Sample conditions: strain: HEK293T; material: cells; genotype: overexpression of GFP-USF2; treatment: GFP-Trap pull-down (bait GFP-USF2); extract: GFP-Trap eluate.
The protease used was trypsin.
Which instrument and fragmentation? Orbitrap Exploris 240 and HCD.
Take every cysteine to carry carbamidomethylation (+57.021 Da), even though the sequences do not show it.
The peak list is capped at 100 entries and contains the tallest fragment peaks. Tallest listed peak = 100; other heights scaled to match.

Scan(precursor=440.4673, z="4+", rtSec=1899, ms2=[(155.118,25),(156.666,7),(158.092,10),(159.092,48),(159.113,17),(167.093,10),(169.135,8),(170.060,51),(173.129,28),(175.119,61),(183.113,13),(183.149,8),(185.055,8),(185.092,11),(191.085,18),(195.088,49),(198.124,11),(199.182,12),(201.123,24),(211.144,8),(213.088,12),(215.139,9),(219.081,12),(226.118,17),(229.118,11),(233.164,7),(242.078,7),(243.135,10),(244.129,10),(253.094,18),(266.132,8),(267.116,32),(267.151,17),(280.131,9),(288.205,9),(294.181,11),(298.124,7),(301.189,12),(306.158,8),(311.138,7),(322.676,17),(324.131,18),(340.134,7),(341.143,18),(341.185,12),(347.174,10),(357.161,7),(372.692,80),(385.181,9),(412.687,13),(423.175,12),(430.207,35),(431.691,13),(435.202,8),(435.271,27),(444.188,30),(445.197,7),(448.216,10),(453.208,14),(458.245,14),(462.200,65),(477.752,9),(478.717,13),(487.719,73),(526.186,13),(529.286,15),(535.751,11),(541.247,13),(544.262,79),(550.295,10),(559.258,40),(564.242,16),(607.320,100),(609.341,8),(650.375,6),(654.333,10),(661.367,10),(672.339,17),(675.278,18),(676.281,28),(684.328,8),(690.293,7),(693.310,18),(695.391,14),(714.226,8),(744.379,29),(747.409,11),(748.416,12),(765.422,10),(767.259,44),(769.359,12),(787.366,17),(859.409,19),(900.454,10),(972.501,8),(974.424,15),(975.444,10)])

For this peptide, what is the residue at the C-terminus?
R, arginine.

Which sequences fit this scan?
SMKDPLLDDHGDFIR
Assignment confidence: high, 99%

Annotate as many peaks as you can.
158.09,y1-NH3
167.09,internal-HG-CO
175.12,y1
183.15,internal-PL-CO
185.09,internal-DP-CO
191.09,a2
195.09,internal-HG
201.12,internal-LD-CO
211.14,internal-PL
213.09,internal-DP
219.08,b2
229.12,internal-LD
244.13,internal-KD
253.09,internal-DH
280.13,b5++
288.21,y2
341.19,internal-KDP
347.17,b3
372.69,y6++
430.21,y7++
435.27,y3
444.19,b4-H2O
462.20,b4
478.72,y8-H2O++
487.72,y8++
535.75,y9-NH3++
541.25,b5-H2O
544.26,y9++
550.30,y4
559.26,b5
607.32,y5
654.33,b6-H2O
672.34,b6
744.38,y6
859.41,y7
900.45,b8
974.42,y8

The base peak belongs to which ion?
The peak at m/z 607.320 is the ion y5, which here means the last 5 residues (GDFIR), charge 1+.

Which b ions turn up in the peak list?
b2, b3, b4, b5, b6 and b8.

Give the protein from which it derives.
Unconventional myosin-VI (MYO6, Q9UM54), residues 305 to 319.

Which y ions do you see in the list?
y1, y2, y3, y4, y5, y6, y7, y8 and y9.